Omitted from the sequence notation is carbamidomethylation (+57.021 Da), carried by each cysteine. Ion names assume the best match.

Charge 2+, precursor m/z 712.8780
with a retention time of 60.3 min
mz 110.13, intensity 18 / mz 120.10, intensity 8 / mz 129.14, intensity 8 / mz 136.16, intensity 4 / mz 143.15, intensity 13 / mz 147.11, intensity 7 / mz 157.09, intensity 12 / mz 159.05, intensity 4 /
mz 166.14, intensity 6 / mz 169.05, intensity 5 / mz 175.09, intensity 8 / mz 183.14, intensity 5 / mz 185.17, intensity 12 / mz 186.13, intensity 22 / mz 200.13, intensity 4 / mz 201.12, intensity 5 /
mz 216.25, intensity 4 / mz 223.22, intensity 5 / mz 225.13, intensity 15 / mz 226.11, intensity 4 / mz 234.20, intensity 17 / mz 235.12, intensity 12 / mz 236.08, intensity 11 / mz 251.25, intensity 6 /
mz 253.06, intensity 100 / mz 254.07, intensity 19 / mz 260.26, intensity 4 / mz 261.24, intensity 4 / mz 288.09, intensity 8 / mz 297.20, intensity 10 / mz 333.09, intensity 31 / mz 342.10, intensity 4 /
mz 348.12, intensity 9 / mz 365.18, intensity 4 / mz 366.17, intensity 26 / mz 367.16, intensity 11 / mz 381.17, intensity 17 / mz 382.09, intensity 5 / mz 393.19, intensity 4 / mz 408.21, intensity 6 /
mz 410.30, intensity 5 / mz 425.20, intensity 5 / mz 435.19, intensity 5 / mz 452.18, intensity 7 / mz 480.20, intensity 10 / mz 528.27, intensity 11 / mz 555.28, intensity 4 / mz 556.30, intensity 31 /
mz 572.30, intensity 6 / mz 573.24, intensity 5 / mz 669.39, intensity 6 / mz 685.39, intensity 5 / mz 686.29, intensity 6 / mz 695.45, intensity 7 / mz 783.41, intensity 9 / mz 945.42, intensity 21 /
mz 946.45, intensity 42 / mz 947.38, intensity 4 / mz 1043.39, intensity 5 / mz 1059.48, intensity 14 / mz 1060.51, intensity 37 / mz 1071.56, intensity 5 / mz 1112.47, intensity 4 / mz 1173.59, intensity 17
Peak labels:
175.09 → y1
288.09 → y2
425.20 → y3
572.30 → y4
685.39 → y5
945.42 → y7
1059.48 → y8
253.06 → b2
366.17 → b3
480.20 → b4
157.09 → y1-18
408.21 → y3-17
555.28 → y4-17
348.12 → b3-18
225.13 → a2
452.18 → a4
110.13 → imm H
120.10 → imm F
136.16 → imm Y
Best match: DHINPYLFHLR - almost certain
PTMs: none | Matched intensity: 38% | Bonds covered: 8 of 10 | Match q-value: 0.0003 | Protein: Uncharacterized protein (SPN3US_0030, G5DEC3) | Location: 477-487 | Order taken from the database: D1-H2, P5-Y6

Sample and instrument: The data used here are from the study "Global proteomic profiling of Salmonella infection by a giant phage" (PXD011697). The sample originates from Salmonella phage SPN3US. The sample: material: cells; medium: M9CA medium with glucose. Digested with trypsin. Spectrometer: Orbitrap Fusion Lumos. The fragment scans are low resolution (about ±0.5 m/z).